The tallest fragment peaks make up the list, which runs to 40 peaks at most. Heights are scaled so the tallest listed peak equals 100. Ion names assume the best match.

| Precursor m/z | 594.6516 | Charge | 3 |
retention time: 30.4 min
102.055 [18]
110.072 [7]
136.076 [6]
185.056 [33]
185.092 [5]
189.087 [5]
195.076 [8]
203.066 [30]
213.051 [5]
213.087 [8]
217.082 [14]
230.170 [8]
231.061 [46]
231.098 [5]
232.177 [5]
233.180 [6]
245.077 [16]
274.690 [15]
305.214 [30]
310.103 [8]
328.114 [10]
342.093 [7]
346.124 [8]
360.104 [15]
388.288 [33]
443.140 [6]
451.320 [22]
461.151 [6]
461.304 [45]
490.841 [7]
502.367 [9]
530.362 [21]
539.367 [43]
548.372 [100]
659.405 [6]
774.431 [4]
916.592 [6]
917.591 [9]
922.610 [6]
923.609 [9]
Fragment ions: y2 at 548.37; b2 at 231.06; y4++ at 539.37; whole tag at 305.21; a2 at 203.07; y1 at 451.32; y2-H2O at 530.36; immonium E at 102.06; int(DE) at 245.08; b3 at 360.10; y2++ at 274.69; int(TD) at 217.08; int(DET-H2O) at 328.11; int(ET-H2O) at 213.09; int(DET) at 346.12; y3++ at 490.84; b3-H2O at 342.09; b4 at 461.15; int(EPK(tmtpro)) at 659.41; b4-H2O at 443.14; int(ET) at 231.10; b2-H2O at 213.05; int(TD-CO) at 189.09; int(DEPK(tmtpro)) at 774.43
Potential peptides:
#1 DDETDEPK(tmtpro)PK(tmtpro) [99%]
Error: -0.6 ppm; Explained intensity: 69%; Bonds covered: 7 of 9; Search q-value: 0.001; Protein match: Cell division cycle and apoptosis regulator protein 1 (CCAR1, Q8IX12); Neutral mass: 1780.933 Da; Stretches of unproven order: D5-E6

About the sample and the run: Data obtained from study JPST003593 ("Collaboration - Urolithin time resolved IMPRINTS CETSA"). The sample was obtained from Homo sapiens. Experimental condition: strain: HEK293; material: cells; fraction: 2. The proteins were cleaved with trypsin. Acquired on Q Exactive with HCD.